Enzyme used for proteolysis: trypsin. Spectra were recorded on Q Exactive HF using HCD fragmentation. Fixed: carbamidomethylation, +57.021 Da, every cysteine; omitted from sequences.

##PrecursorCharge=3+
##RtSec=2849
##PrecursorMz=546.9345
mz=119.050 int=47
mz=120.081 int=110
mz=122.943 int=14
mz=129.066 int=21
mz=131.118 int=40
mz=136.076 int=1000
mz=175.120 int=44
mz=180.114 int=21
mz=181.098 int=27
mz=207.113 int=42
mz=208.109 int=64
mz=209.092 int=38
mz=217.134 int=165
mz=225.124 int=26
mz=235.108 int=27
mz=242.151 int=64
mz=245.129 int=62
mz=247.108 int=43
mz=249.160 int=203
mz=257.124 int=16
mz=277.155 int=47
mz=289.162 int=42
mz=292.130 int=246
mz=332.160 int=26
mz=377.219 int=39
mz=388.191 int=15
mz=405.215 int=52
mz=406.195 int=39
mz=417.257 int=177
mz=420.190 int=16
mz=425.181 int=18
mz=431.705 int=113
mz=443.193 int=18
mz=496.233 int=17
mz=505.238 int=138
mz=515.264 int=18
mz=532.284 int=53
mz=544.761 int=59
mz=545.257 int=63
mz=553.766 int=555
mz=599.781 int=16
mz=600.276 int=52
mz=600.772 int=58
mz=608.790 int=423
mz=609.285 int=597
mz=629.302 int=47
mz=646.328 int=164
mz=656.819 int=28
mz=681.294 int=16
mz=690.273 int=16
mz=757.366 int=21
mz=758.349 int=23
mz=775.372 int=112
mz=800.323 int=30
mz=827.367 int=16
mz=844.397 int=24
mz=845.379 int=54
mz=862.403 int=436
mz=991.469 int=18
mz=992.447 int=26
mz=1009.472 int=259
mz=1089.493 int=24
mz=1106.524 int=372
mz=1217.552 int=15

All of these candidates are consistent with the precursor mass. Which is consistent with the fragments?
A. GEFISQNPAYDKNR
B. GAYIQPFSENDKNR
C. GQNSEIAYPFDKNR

Candidate B. Matched ions (b and y): 4 for A, 16 for B and 4 for C.

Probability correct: 99%
Peak labels: 136.076: immonium Y; 609.285: y10-NH3²⁺; 553.766: y9²⁺; 862.403: y7; 608.790: y10-H2O²⁺; 1106.524: y9; 1009.472: y8; 292.130: b3; 249.160: int. YI-CO; 417.257: y3; 217.134: int. PF-CO; 646.328: y5; 505.238: y8²⁺; 431.705: y7²⁺; 775.372: y6; 120.081: immonium F; 242.151: int. IQ; 545.257: y9-NH3²⁺; 245.129: int. PF; 544.761: y9-H2O²⁺; 845.379: y7-NH3; 532.284: y4; 405.215: b4; 277.155: int. YI; 629.302: y5-NH3; 175.120: y1; 289.162: y2; 207.113: int. AY-CO; 377.219: a4; 235.108: int. AY; 992.447: y8-NH3; 332.160: int. PFS; 844.397: y7-H2O; 1089.493: b10-H2O; 758.349: y6-NH3; 129.066: b2; 757.366: y6-H2O; 515.264: b5-H2O; 991.469: y8-H2O; 496.233: y8-H2O²⁺; 690.273: int. PFSEND; 388.191: y6²⁺; 1217.552: y10-NH3